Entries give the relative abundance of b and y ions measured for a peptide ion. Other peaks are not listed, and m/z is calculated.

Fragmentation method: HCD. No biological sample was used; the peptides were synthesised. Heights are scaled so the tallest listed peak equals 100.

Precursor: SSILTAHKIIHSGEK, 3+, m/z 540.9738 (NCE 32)
[147.113,25] [y1],[175.071,16] [b2],
[276.155,2] [y2],[279.138,2] [y5(2+)],
[288.155,10] [b3],[333.177,5] [y3],
[401.239,4] [b4],[420.209,14] [y4],
[456.269,4] [y8(2+)],[524.799,27] [y9(2+)],
[557.268,17] [y5],[560.317,19] [y10(2+)],
[601.356,3] [b11(2+)],[610.841,55] [y11(2+)],
[667.383,100] [y12(2+)],[670.352,15] [y6],
[723.925,45] [y13(2+)],[767.441,15] [y14(2+)],
[783.436,19] [y7],[911.531,11] [y8],
[1048.590,4] [y9]

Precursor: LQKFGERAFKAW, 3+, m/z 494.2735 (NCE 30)
[205.097,25] [y1],[242.150,25] [b2],
[276.134,17] [y2],[389.722,2] [y6(2+)],
[404.229,5] [y3],[454.243,8] [y7(2+)],
[517.313,2] [b4],[539.296,1] [b9(2+)],
[556.288,38] [y9(2+)],[603.343,5] [b10(2+)],
[620.335,100] [y10(2+)],[622.335,1] [y5],
[638.862,9] [b11(2+)],[684.365,14] [y11(2+)],
[778.436,2] [y6],[907.478,3] [y7],
[964.500,10] [y8],[1111.568,7] [y9]

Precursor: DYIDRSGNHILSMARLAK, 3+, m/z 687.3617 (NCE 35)
[147.113,30] [y1],[218.150,7] [y2],
[279.098,10] [b2],[331.234,3] [y3],
[388.726,1] [y7(2+)],[445.268,1] [y8(2+)],
[487.335,3] [y4],[501.810,2] [y9(2+)],
[529.736,97] [b9(2+)],[558.372,6] [y5],
[570.340,6] [y10(2+)],[586.278,17] [b10(2+)],
[642.820,6] [b11(2+)],[663.310,3] [b5],
[686.336,4] [b12(2+)],[689.413,11] [y6],
[776.445,62] [y7],[777.438,22] [y14(2+)],
[807.363,5] [b7],[834.952,6] [y15(2+)],
[865.426,2] [b15(2+)],[889.529,100] [y8],
[921.406,71] [b8],[957.486,2] [b17(2+)],
[1002.613,16] [y9],[1058.465,25] [b9]

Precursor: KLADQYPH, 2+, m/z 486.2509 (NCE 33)
[156.077,37] [y1],[242.186,5] [b2],
[253.130,100] [y2],[313.223,3] [b3],
[416.193,8] [y3],[428.250,4] [b4],
[544.251,6] [y4],[556.309,4] [b5],
[659.278,8] [y5],[719.372,10] [b6],
[730.315,36] [y6],[816.425,2] [b7],
[843.400,20] [y7]

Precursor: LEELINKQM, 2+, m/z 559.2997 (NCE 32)
[150.058,17] [y1],[243.134,100] [b2],
[278.117,12] [y2],[317.173,1] [y5(2+)],
[372.177,59] [b3],[406.212,21] [y3],
[485.261,19] [b4],[520.255,32] [y4],
[633.339,22] [y5],[712.388,3] [b6],
[746.423,14] [y6],[875.466,22] [y7],
[968.541,6] [b8],[1004.508,7] [y8]

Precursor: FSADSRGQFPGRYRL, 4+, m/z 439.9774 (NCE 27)
[132.102,2] [y1],[235.108,3] [b2],
[446.246,34] [y11(3+)],[484.588,5] [y12(3+)],
[508.267,37] [y13(3+)],[537.278,100] [y14(3+)],
[547.299,1] [y9(2+)]

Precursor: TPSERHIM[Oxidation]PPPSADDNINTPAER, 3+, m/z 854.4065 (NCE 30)
[175.119,4] [y1],[199.108,2] [b2],
[354.675,1] [b6(2+)],[411.217,4] [b7(2+)],
[472.251,10] [y4],[484.735,30] [b8(2+)],
[533.261,11] [b9(2+)],[571.283,2] [b5],
[573.299,6] [y5],[581.787,6] [b10(2+)],
[673.830,3] [b12(2+)],[687.342,16] [y6],
[700.326,6] [y13(2+)],[708.342,6] [b6],
[709.348,5] [b13(2+)],[748.852,30] [y14(2+)],
[766.862,3] [b14(2+)],[797.379,100] [y15(2+)],
[800.426,6] [y7],[821.426,15] [b7],
[824.375,4] [b15(2+)],[870.896,3] [y16(2+)],
[881.397,4] [b16(2+)],[914.469,8] [y8],
[937.939,4] [b17(2+)],[968.462,54] [b8],
[994.960,2] [b18(2+)],[995.968,3] [y18(2+)],
[1029.496,6] [y9],[1065.515,2] [b9],
[1144.523,7] [y10],[1182.056,2] [y21(2+)],
[1215.560,6] [y11],[1302.592,5] [y12],
[1399.645,15] [y13],[1496.698,9] [y14],
[1593.750,6] [y15]

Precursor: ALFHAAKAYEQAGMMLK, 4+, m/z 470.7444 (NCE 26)
[147.113,35] [y1],[185.128,34] [b2],
[196.122,2] [y3(2+)],[260.197,21] [y2],
[325.672,4] [y6(2+)],[391.237,43] [y3],
[410.880,14] [b11(3+)],[469.256,4] [b4],
[487.266,4] [b9(2+)],[516.927,18] [y14(3+)],
[522.278,23] [y4],[540.293,11] [b5],
[551.788,33] [b10(2+)],[565.950,47] [y15(3+)],
[579.299,100] [y5],[603.644,18] [y16(3+)],
[611.330,14] [b6],[615.817,25] [b11(2+)],
[650.336,54] [y6],[651.336,17] [b12(2+)],
[679.846,12] [b13(2+)],[706.357,14] [y13(2+)],
[745.366,5] [b14(2+)]

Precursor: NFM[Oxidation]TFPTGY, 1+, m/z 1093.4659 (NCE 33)
[182.081,9] [y1],[239.103,7] [y2],
[262.119,46] [b2],[340.150,22] [y3],
[409.154,48] [b3],[437.203,100] [y4],
[510.202,26] [b4],[584.271,22] [y5],
[657.270,3] [b5]

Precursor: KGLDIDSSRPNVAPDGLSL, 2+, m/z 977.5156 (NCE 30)
[186.124,4] [b2],[219.134,23] [y2],
[299.208,19] [b3],[414.235,54] [b4],
[527.319,19] [b5],[592.307,4] [b11(2+)],
[601.319,88] [y6],[641.841,12] [b12(2+)],
[642.346,35] [b6],[672.356,27] [y7],
[677.360,38] [b13(2+)],[725.886,8] [b14(2+)],
[729.378,4] [b7],[783.400,100] [b15(2+)],
[811.910,42] [b16(2+)],[868.452,81] [b17(2+)],
[911.968,42] [b18(2+)],[972.511,23] [b9],
[982.520,12] [y10],[1138.621,4] [y11],
[1183.607,4] [b11],[1225.654,12] [y12],
[1282.675,15] [b12],[1312.686,19] [y13],
[1353.712,42] [b13],[1427.713,15] [y14],
[1540.797,4] [y15]

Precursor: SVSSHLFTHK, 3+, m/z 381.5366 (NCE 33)
[147.113,100] [y1],[187.108,47] [b2],
[284.172,82] [y2],[306.161,3] [b6(2+)],
[385.219,51] [y3],[391.719,87] [y6(2+)],
[435.235,26] [y7(2+)],[478.751,47] [y8(2+)],
[528.285,4] [y9(2+)],[532.288,77] [y4],
[611.315,4] [b6],[645.372,92] [y5],
[782.431,17] [y6],[956.495,4] [y8]

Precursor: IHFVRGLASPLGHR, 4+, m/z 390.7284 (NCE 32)
[156.593,5] [y2(2+)],[175.119,29] [y1],
[185.103,4] [y3(2+)],[251.150,29] [b2],
[290.172,11] [y5(2+)],[312.178,9] [y2],
[333.688,2] [y6(2+)],[355.708,6] [b6(2+)],
[369.199,100] [y3],[412.250,11] [b7(2+)],
[447.769,25] [b8(2+)],[482.283,46] [y4],
[482.941,6] [y13(3+)],[491.285,37] [b9(2+)],
[579.336,15] [y5],[581.844,4] [y11(2+)],
[655.378,12] [y12(2+)],[666.368,3] [y6],
[710.410,2] [b6],[737.405,1] [y7],
[823.494,2] [b7],[894.531,5] [b8]

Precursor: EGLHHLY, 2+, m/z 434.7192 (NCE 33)
[182.081,100] [y1],[187.071,11] [b2],
[285.145,14] [y4(2+)],[287.640,3] [b5(2+)],
[295.165,20] [y2],[341.687,6] [y5(2+)],
[344.182,14] [b6(2+)],[370.198,28] [y6(2+)],
[432.224,30] [y3],[437.214,14] [b4],
[569.283,23] [y4],[574.273,28] [b5],
[682.367,3] [y5],[687.357,18] [b6],
[739.389,6] [y6]